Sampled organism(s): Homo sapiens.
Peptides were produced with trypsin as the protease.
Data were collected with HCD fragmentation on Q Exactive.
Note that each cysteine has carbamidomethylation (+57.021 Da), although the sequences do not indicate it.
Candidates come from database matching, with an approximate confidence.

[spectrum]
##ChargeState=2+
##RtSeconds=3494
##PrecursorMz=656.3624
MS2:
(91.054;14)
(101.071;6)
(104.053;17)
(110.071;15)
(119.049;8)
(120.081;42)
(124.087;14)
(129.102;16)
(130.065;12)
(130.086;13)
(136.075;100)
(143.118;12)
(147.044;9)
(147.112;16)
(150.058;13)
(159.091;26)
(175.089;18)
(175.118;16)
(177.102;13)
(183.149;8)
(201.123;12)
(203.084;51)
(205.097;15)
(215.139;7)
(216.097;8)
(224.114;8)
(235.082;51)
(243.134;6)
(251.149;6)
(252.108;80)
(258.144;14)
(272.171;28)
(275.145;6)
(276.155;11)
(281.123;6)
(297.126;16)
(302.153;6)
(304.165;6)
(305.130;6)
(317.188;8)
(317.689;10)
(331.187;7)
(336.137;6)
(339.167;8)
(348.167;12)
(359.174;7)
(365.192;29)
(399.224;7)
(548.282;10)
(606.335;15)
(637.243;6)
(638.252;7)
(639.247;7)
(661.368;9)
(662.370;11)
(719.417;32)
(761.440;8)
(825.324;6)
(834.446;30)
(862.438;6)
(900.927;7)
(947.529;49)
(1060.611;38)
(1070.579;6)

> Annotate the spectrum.
y1 +R (175.118) | y6 (606.335) | y7 +I (719.417) | y8 +D (834.446) | y9 +I (947.529) | y10 +L (1060.611) | b2 +NH (252.108) | b3 +L (365.192) | b2-NH3 (235.082) | b3-NH3 (348.167) | a2 (224.114) | IDIG internal (399.224) | imm. H (110.071) | imm. F (120.081)

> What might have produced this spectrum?
* NHLIDIGVAGFR (0.99)

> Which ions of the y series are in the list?
y1, y6, y7, y8, y9 and y10.

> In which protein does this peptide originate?
Pancreatic alpha-amylase (AMY2A, P04746), residues 199 to 210; it is shared, with other genes numbering 2.

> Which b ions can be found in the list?
b2 and b3.

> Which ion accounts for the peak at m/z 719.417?
At m/z 719.417 the ion is y7, which denotes the last 7 residues (IGVAGFR), charge 1+.